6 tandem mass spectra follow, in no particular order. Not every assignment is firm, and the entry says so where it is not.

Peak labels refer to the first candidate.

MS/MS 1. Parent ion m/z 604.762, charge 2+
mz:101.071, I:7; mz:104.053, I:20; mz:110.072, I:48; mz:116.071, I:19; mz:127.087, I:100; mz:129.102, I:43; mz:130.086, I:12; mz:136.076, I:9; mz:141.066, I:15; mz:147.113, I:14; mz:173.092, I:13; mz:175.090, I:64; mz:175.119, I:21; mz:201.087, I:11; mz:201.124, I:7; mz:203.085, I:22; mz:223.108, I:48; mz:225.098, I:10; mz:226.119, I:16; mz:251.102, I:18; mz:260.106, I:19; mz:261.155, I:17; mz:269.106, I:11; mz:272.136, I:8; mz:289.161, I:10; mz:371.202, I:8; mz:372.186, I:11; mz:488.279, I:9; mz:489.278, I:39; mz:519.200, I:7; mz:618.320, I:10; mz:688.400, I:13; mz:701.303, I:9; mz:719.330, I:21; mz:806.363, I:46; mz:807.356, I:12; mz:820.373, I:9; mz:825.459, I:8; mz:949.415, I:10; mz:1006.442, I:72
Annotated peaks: no ion series assigned
Ranked matches: none found

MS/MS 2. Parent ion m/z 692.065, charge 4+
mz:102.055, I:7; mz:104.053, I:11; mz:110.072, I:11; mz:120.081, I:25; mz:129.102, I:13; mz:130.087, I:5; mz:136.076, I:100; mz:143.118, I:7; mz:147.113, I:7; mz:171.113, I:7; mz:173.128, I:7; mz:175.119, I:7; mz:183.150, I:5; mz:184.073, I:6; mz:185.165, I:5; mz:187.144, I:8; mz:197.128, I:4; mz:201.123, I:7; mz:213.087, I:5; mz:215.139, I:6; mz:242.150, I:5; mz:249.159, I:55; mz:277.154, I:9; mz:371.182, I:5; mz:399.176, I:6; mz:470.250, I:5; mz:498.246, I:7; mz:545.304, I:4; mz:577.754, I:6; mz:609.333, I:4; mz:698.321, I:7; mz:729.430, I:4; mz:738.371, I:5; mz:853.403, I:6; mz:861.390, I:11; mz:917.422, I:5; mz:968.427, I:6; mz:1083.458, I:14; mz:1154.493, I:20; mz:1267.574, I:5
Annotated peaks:
mz,ion
147.113,y1
609.333,y4
738.371,y5
853.403,y6
968.427,y7
1083.458,y8
1154.493,y9
577.754,y9²⁺
1267.574,y10
277.154,b2
129.102,y1-H2O
130.087,y1-NH3
249.159,a2
143.118,internal-VA-CO
171.113,internal-VA
187.144,internal-TL-CO
197.128,internal-TL-H2O
215.139,internal-TL
399.176,internal-FGGH
102.055,Imm-E
104.053,Imm-M
110.072,Imm-H
120.081,Imm-F
136.076,Imm-Y
Ranked matches:
  YIFGGHVAEYMETLADDDEE(+14.02)RYK (long shot)
  YIFGGHVAEYMETLADDDEER(+14.02)YK (long shot)

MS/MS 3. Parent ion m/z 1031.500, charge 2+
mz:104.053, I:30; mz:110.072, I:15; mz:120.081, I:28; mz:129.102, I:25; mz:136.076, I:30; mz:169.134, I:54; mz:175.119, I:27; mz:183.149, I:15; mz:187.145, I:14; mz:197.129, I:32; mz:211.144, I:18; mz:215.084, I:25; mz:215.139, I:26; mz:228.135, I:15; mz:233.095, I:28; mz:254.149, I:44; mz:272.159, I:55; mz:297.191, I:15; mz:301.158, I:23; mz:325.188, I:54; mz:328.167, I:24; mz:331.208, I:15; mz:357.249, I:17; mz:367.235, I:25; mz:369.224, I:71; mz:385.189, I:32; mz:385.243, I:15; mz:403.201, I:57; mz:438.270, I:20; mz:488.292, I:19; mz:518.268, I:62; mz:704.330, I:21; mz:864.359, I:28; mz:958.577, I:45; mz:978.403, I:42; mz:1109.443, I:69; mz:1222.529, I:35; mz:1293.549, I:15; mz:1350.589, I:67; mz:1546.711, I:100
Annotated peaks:
mz,ion
175.119,y1
704.330,y7
864.359,y8
978.403,y9
1109.443,y10
1222.529,y11
1293.549,y12
1350.589,y13
1546.711,y15
233.095,b2
403.201,b4
215.084,b2-H2O
328.167,b3-H2O
385.189,b4-H2O
169.134,internal-PV-CO
183.149,internal-LP-CO
187.145,internal-TL-CO
197.129,internal-PV
211.144,internal-LP
215.139,internal-TL
228.135,internal-VGA
254.149,internal-PVG
272.159,internal-TLG
325.188,internal-PVGA
367.235,internal-GLPV
385.243,internal-TLGL
438.270,internal-PVGAI
104.053,Imm-M
Ranked matches:
  MTLGLPVGAIMNC(+57.02)AD(+14.02)NSGAR (toss-up)
  MTLGLPVGAIMNC(+57.02)ADNSGAR(+14.02) (long shot)

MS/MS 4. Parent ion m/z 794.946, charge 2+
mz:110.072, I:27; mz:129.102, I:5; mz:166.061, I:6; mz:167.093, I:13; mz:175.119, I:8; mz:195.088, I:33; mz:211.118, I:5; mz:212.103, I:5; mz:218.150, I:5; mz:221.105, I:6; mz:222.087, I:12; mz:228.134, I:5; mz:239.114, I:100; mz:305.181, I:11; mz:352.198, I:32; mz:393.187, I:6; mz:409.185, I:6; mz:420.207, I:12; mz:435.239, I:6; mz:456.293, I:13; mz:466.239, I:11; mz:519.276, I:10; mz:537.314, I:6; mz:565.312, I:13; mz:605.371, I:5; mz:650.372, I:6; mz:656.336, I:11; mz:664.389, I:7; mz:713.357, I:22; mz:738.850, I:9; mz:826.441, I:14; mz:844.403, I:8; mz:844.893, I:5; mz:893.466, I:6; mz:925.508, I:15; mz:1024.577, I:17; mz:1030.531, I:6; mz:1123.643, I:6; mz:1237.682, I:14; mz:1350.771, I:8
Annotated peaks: no ion series assigned
Ranked matches: unassigned

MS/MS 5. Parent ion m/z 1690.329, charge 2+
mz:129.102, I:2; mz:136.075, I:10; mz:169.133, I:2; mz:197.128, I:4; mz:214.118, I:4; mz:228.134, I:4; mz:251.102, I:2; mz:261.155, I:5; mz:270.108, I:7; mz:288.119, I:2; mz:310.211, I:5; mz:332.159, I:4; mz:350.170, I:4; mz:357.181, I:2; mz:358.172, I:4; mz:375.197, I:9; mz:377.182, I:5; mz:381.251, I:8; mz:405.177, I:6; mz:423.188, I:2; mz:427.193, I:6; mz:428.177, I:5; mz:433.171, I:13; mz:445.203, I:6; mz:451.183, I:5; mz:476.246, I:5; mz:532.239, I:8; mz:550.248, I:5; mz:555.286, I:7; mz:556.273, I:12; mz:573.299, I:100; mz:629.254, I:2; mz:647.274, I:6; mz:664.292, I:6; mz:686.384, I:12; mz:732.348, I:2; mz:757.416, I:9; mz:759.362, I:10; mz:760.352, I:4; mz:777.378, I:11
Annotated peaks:
mz,ion
261.155,y2
375.197,y3
476.246,y4
573.299,y5
686.384,y6
757.416,y7
288.119,b3
451.183,b4
550.248,b5
664.292,b6
777.378,b7
129.102,y1-H2O
358.172,y3-NH3
555.286,y5-H2O
556.273,y5-NH3
270.108,b3-H2O
433.171,b4-H2O
532.239,b5-H2O
647.274,b6-NH3
759.362,b7-H2O
760.352,b7-NH3
423.188,a4
169.133,internal-PV-CO
197.128,internal-PV
214.118,internal-VN
228.134,internal-NI
251.102,internal-SY
310.211,internal-IPV
332.159,internal-SYV-H2O
350.170,internal-SYV
377.182,internal-YVN
381.251,internal-PVIA
427.193,internal-PTNN
136.075,Imm-Y
Ranked matches:
  EASYVNIPVIALC(+57.02)DADSPTEYVDVAIPTNNK as its M+1 isotope (very likely)
Modified residues: carbamidomethylation on C13
Matched intensity: 93%
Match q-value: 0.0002
Protein match: Small ribosomal subunit protein uS11 (rps-0, Q01291)

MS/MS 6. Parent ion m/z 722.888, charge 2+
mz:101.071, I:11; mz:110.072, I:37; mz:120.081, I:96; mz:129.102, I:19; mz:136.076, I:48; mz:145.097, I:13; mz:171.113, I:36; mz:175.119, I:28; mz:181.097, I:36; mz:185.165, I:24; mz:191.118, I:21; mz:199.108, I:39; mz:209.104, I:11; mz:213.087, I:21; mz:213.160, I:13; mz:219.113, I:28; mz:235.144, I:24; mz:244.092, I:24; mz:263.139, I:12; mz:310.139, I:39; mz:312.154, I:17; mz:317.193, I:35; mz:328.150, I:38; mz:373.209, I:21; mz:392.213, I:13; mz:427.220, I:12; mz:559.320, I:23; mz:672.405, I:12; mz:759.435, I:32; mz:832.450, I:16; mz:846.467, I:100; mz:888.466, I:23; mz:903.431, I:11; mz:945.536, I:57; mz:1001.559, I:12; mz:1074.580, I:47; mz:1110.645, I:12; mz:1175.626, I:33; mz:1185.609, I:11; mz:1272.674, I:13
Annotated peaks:
mz,ion
175.119,y1
559.320,y4
672.405,y5
759.435,y6
846.467,y7
945.536,y8
1074.580,y9
1175.626,y10
1272.674,y11
145.097,a2
310.139,internal-PTE-H2O
328.150,internal-PTE
427.220,internal-PTEV
101.071,Imm-Q
Ranked matches:
  ATPTEVSSILE(+14.02)QR (toss-up)

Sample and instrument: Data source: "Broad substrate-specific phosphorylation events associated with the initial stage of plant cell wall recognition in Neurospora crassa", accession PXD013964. Species of origin: Neurospora crassa. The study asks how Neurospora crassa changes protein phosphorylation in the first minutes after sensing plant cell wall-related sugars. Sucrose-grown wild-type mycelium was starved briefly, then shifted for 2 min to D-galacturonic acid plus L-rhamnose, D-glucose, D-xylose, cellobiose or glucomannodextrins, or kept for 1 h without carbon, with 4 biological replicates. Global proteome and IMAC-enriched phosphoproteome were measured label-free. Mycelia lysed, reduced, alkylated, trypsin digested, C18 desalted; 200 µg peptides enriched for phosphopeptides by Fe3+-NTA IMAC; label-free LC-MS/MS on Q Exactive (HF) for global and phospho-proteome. Sample details: strain: FGSC 2489; genotype: wild type; medium: Vogel's salts, pre-grown on 2% sucrose; treatment: glucomannodextrins; dose: 2 mM; time: 2 minute. Proteins were proteolysed with trypsin.